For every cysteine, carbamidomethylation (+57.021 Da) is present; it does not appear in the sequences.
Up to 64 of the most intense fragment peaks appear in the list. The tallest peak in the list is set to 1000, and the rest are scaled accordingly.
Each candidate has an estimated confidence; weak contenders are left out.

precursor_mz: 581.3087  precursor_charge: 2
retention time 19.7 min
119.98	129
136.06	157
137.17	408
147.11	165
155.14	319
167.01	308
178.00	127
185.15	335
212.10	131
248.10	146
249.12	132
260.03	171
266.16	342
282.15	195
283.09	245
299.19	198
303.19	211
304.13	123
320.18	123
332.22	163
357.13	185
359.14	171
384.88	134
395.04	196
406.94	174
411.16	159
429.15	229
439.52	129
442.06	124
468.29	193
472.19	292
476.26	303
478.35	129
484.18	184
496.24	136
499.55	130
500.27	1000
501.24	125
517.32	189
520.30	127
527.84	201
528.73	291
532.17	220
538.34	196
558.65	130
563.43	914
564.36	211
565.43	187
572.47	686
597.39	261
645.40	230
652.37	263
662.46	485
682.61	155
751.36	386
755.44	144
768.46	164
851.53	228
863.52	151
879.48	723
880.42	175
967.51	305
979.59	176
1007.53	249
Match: R[Label:13C(6)15N(4)]DFAPPGQQK[Label:13C(6)15N(2)] [0.99]
PTMs: a heavy SILAC label on R1 and a heavy SILAC label on K10; Molecular formula: C38[13C]12H78N10[15N]6O15; Intensity explained: 43%; From protein: Voltage-gated monoatomic cation channel TMEM109 (TMEM109, Q9BVC6); Species: Homo sapiens; Residues the ladder does not order: R1-D2
What each peak is: y1 155.14, y4 468.29, y6 662.46, b2 282.15, b3 429.15, b4 500.27, b5 597.39, b7 751.36, b8 879.48, b9 1007.53, y1-H2O 137.17, y2-NH3 266.16, y6-NH3 645.40, a4 472.19, y2 or y5²⁺ 283.09, b3-H2O or y3 411.16, precursor-H2O²⁺ 572.47, imm. F 119.98, b4+i 501.24

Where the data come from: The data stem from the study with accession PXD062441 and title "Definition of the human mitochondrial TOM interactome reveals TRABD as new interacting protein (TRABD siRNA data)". The sample under study is from Homo sapiens. Conditions of this sample: strain: HEK293 Flp-In T-REx; material: whole cell lysate; medium: SILAC DMEM high glucose with 10% dialyzed FBS; time: 72 h after siRNA transfection; silac mix: TRABD siRNA versus non-targeting siRNA. The sample was digested using trypsin. The spectra come from Orbitrap Ascend, and fragmentation was by HCD. The fragment scans are low resolution (about ±0.5 m/z).